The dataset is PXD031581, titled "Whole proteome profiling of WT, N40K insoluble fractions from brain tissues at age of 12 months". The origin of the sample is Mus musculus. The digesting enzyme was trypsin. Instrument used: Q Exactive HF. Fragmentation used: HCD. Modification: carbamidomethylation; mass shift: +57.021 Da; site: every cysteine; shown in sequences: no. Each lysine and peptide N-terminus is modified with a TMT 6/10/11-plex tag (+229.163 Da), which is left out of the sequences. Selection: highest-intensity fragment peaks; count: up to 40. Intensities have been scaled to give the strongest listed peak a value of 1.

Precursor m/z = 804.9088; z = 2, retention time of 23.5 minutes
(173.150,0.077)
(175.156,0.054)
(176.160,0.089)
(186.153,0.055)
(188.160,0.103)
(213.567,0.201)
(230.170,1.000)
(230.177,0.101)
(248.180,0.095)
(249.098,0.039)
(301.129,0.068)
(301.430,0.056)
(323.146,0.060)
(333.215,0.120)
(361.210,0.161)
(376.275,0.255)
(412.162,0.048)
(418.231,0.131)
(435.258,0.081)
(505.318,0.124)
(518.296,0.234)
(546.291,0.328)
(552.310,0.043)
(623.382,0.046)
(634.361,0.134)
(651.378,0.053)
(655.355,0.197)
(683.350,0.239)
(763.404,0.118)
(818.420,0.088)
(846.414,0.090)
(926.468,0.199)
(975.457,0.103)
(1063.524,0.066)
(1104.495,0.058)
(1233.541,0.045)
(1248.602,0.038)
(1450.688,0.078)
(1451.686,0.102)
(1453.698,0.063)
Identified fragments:
intact tag	230.17
b3	546.29
y1	376.28
b4	683.35
a3	518.30
y5	926.47
a4	655.36
b1	361.21
y3	634.36
b2	418.23
y2	505.32
a1	333.22
y4	763.40
b6	975.46
b5	846.41
a5	818.42
int(HY)	301.13
y6	1063.52
int(GQH)	323.15
b7	1104.50
b8	1233.54
y8	1248.60
Peptide: MGQHYEEEK [0.99]
Elemental formula: C64[13C]8H111N15[15N]2O22S | Calculated mass: 1607.8019 Da | Explained intensity: 74% | Organism: Mus musculus | Order not shown by the fragments: none